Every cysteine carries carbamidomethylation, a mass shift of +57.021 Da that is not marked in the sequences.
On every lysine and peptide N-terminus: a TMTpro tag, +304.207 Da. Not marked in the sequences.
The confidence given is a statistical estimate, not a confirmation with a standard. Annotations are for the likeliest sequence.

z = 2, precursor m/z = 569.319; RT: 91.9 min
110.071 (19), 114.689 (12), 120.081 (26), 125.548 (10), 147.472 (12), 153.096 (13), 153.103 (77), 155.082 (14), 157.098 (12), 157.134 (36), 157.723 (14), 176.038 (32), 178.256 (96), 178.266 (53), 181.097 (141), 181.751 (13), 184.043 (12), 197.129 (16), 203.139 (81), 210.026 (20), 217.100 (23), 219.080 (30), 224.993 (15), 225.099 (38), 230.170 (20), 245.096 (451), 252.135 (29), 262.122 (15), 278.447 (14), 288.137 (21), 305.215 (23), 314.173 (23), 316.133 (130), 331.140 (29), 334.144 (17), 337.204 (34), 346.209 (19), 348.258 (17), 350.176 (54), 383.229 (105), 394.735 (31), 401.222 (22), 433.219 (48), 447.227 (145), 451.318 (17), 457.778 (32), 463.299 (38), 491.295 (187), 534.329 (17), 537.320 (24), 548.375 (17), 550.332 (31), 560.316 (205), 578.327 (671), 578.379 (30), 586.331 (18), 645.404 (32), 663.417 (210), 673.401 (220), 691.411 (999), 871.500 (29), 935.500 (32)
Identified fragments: 203.139 = y2 +AL; 350.176 = y3 +M[Oxidation]; 447.227 = y4 +P; 560.316 = y5 +L; 491.295 = b1 +W; 578.327 = b2 +S; 691.411 = b3 +L; 935.500 = b5 +PM[Oxidation]; 383.229 = y4-CH4SO; 673.401 = b3-H2O; 871.500 = b5-CH4SO; 463.299 = a1; 550.332 = a2; 663.417 = a3; 537.320 = prec-CH4SO++; 217.100 = internal PM[Oxidation]-CO; 219.080 = internal M[Oxidation]A; 245.096 = internal PM[Oxidation]; 316.133 = internal PM[Oxidation]A; 305.215 = cleaved tag
Proposed peptides:
1) WSLPM[Oxidation]AL	0.95
Modifications: oxidation on M5
Calculated mass: 1136.6225 Da
Bond coverage: 5 of 6
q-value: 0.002
Species: Mus musculus
Observed mass: 1136.623 Da
Residues the ladder does not order: A6-L7

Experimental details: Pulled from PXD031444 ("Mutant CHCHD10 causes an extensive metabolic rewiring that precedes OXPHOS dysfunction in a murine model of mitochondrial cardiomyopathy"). Sample organism: Mus musculus. The sample was digested using trypsin. Acquired on Orbitrap Fusion Lumos with HCD.